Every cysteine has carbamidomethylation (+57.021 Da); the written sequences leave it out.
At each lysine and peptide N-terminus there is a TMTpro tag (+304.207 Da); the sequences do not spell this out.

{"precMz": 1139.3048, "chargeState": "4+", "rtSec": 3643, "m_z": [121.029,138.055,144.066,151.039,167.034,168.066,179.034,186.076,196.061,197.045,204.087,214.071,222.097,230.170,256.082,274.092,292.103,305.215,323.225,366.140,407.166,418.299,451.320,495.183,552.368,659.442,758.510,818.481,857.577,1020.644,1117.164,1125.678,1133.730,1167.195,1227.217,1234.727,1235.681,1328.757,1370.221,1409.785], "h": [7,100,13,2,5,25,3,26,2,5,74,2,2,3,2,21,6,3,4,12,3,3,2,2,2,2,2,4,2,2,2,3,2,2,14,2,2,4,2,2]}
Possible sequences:
- LLQVVYLHSNNITK, glycosylated (about 2304 Da of glycan, composition uncertain), probable, 90%
Assigned peaks: y1 451.320 | y2 552.368 | b1 418.299 | b3 659.442 | b4 758.510 | b5 857.577 | b6 1020.644 | b7 1133.730 | HexNAc fragment 138.055 | HexNAc fragment 144.066 | HexNAc-2H2O 168.066 | HexNAc-H2O 186.076 | HexNAc 204.087 | NeuAc-H2O 274.092 | NeuAc 292.103 | HexHexNAc 366.140 | Y1^3 818.481 | Y0^2 1125.678 | Y1^2 1227.217 | Y2^2 1328.757 | Y3^2 1409.785 | tag ion 305.215

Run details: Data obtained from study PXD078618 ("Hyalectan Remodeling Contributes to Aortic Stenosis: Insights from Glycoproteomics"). organism=Homo sapiens. Conditions of this sample: material: aortic valve leaflet; extract: guanidine HCl extract, glycopeptide enriched (HILIC-Z); multiplexed groups: control valve, noncalcified and calcified regions of diseased valve, pooled reference. The proteins were cleaved with trypsin. Precursors were fragmented using HCD; instrument: Orbitrap Ascend.